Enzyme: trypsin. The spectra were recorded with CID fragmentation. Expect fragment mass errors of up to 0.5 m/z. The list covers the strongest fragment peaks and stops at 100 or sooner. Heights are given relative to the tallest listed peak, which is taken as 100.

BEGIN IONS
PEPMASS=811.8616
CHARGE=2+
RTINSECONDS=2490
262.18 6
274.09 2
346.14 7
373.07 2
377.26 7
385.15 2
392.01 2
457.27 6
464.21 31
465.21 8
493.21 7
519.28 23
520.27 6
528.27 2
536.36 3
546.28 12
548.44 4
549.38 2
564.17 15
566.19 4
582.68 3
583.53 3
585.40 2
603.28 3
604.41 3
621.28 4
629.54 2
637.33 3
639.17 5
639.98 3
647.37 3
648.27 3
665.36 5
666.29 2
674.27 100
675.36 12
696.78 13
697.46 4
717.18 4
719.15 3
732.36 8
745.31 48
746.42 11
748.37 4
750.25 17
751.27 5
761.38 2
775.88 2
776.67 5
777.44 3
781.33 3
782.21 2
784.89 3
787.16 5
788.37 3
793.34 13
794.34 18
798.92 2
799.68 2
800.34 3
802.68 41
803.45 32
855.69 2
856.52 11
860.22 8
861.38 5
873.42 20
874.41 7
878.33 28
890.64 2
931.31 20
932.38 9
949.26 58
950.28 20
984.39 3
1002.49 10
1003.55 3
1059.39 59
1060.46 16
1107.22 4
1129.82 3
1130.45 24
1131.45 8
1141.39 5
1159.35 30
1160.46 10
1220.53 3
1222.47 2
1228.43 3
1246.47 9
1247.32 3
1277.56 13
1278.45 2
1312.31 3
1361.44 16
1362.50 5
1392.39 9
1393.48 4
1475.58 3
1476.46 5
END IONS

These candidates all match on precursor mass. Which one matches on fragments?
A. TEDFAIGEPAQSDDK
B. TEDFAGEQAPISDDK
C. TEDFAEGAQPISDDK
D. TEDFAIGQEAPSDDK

B; TEDFAGEQAPISDDK. The b and y ions that match come to 18 for A, 27 for B, 23 for C and 18 for D.

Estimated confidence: confident, 99%
Fragment ions:
mz,ion
262.18,y2
346.14,b3
464.21,y4
493.21,b4
546.28,b5-H2O
564.17,b5
603.28,b6-H2O
621.28,b6
674.27,y6
675.36,y6 iso1
696.78,y13^2
732.36,b7-H2O
745.31,y7
746.42,y7 iso1
750.25,b7
751.27,b7 iso1
802.68,prec-H2O^2
860.22,b8-H2O
873.42,y8
874.41,y8 iso1
878.33,b8
931.31,b9-H2O
932.38,b9-H2O iso1
949.26,b9
950.28,b9 iso1
984.39,y9-H2O
1002.49,y9
1003.55,y9 iso1
1059.39,y10
1060.46,y10 iso1
1130.45,y11
1141.39,b11-H2O
1159.35,b11
1160.46,b11 iso1
1228.43,b12-H2O
1246.47,b12
1247.32,b12 iso1
1277.56,y12
1278.45,y12 iso1
1361.44,b13
1362.50,b13 iso1
1476.46,b14